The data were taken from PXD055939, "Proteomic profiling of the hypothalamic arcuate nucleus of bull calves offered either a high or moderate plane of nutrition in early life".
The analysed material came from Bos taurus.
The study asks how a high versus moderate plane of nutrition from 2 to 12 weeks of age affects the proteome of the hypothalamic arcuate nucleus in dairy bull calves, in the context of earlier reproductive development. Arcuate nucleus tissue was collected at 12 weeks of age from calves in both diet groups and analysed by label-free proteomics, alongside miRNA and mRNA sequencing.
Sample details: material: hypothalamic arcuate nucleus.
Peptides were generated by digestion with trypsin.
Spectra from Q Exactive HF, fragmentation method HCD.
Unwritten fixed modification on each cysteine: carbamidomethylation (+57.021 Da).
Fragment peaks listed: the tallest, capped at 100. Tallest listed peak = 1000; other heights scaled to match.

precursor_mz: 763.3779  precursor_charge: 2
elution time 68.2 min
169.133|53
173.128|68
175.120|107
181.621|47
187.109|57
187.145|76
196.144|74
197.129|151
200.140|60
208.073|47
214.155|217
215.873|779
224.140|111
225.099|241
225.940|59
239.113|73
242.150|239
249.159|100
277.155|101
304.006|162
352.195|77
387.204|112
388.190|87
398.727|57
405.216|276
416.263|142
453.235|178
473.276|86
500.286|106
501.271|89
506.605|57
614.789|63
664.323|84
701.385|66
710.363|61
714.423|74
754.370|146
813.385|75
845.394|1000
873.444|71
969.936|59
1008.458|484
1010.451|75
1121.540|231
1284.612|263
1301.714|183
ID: QLYIYPGCDAGIR
Chance of being right: 99%
PTMs: only the fixed ones
Theoretical neutral mass: 1524.7395 Da
Matched intensity: 54%
Bonds covered: 6 of 12
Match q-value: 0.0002
From protein: Neurobeachin (NBEA, A0A3Q1MIS5)
Observed mass: 1524.741 Da
Annotated peaks: y8 845.394, y9 1008.458, b3 405.216, y11 1284.612, b2 242.150, y10 1121.540, a2 214.155, p-H2O²⁺ 754.370, y4 416.263, b3-H2O 387.204, b2-H2O 224.140, y1 175.120, b4-H2O 500.286, internal LY 277.155, internal LY-CO 249.159, b4-NH3 501.271, b3-NH3 388.190